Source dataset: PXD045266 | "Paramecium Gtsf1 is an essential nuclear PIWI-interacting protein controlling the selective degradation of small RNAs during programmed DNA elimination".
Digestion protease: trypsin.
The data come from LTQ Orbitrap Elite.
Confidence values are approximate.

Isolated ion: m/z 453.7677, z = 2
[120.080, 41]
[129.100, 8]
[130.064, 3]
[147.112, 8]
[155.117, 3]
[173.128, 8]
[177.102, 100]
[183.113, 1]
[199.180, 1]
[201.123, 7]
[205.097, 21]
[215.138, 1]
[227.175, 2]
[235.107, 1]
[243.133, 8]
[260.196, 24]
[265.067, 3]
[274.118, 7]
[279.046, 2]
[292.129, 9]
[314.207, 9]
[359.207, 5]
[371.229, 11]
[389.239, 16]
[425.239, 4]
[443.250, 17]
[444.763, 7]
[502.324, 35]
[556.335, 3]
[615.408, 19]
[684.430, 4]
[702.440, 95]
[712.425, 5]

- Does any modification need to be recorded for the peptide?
  No, nothing to report.

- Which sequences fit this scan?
  GFSLIELK
Certainty: 0.99

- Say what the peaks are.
  147.112 → y1
260.196 → y2
389.239 → y3
502.324 → y4
615.408 → y5
702.440 → y6
205.097 → b2
292.129 → b3
371.229 → y3-H2O
684.430 → y6-H2O
274.118 → b3-H2O
177.102 → a2
444.763 → p-H2O++
173.128 → internal-SL-CO
183.113 → internal-SL-H2O
199.180 → internal-LI-CO
201.123 → internal-SL
215.138 → internal-IE-CO
227.175 → internal-LI
235.107 → internal-FS
243.133 → internal-IE
314.207 → internal-SLI
443.250 → internal-SLIE
120.080 → immonium F

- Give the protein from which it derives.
  60S ribosomal protein L13 (POCTA_138.1.T0040239, A0A8S1SFW6, Paramecium octaurelia), residues 72 to 79; the same sequence is also encoded elsewhere (other genes: 17).

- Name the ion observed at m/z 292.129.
  The ion at m/z 292.129 is b3, corresponding to the first 3 residues (GFS), charge 1+.

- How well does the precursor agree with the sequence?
  The calculated m/z is 453.7684, so the error is -1.5 ppm.